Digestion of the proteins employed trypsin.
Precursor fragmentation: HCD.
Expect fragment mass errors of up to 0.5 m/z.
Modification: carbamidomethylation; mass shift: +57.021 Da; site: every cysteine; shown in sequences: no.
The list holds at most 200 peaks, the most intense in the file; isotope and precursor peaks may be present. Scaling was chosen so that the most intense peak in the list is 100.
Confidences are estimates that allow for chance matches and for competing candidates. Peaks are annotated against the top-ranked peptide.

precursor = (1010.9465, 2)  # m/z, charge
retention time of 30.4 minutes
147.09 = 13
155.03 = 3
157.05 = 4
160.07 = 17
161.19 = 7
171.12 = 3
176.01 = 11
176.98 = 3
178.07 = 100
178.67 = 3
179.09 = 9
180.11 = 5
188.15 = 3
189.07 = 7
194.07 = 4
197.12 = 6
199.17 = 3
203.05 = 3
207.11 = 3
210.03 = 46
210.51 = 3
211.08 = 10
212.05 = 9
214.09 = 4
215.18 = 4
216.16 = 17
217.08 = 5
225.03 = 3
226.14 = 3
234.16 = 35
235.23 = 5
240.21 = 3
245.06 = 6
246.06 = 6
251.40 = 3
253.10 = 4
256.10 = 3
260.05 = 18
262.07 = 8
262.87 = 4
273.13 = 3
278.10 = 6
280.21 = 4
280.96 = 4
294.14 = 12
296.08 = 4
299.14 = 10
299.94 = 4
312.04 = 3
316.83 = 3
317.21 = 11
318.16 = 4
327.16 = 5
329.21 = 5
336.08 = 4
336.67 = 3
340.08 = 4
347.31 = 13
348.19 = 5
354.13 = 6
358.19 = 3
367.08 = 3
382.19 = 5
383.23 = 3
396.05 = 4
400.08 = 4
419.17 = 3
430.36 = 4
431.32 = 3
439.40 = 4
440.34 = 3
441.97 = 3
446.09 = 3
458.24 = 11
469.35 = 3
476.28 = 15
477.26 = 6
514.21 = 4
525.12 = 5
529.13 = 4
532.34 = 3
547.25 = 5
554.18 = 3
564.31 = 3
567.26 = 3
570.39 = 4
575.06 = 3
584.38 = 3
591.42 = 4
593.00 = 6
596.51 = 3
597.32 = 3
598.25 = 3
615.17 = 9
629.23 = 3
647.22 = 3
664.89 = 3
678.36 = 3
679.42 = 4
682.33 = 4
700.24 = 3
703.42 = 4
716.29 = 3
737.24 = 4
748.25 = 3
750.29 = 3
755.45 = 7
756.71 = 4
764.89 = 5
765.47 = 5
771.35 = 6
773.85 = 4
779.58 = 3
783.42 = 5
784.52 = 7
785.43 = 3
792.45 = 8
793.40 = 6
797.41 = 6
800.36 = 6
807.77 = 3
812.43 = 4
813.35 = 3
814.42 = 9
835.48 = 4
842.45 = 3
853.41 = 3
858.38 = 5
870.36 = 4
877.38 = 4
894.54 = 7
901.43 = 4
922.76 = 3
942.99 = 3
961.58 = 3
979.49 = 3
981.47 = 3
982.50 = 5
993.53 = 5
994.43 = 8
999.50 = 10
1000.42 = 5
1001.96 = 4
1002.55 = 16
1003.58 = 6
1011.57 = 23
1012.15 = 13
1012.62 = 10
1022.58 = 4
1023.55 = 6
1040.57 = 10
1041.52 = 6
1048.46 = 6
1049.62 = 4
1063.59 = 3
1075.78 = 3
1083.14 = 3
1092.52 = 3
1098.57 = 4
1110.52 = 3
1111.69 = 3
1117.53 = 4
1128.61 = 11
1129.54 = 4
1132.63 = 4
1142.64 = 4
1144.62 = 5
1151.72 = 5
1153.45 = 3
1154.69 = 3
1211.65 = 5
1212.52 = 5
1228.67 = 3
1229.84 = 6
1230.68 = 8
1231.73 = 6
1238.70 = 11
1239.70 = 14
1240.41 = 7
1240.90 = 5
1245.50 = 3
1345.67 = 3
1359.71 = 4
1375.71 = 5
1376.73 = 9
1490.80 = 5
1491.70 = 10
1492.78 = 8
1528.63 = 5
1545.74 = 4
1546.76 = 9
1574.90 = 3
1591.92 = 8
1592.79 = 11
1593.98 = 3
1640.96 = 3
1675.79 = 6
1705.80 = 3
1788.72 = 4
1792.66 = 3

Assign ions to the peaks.
147.09 is y1; 234.16 is y2; 347.31 is y3; 476.28 is y4; 591.42 is y5; 678.36 is y6; 792.45 is y7; 1022.58 is y9; 1238.70 is y11; 1375.71 is y12; 189.07 is b2; 317.21 is b3; 430.36 is b4; 783.42 is b7; 870.36 is b8; 999.50 is b9; 1128.61 is b10; 1545.74 is b14; 216.16 is y2-H2O; 458.24 is y4-H2O; 171.12 is b2-H2O; 299.14 is b3-H2O; 514.21 is b5-NH3; 765.47 is b7-H2O; 853.41 is b8-NH3; 981.47 is b9-H2O; 982.50 is b9-NH3; 1110.52 is b10-H2O; 1211.65 is b11-H2O; 1528.63 is b14-NH3; 755.45 is a7; 842.45 is a8; 477.26 is y4 M+1; 1000.42 is b9 M+1; 1129.54 is b10 M+1

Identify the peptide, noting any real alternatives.
TSQLTDHSEETNSDELSK [confident, 99%]

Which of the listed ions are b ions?
b2, b3, b4, b7, b8, b9, b10 and b14.

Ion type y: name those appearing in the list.
y1, y2, y3, y4, y5, y6, y7, y9, y11 and y12.

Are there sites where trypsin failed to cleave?
Count: 0.

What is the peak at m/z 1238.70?
The ion observed at m/z 1238.70 is y11. It represents the last 11 residues (SEETNSDELSK), charge 1+.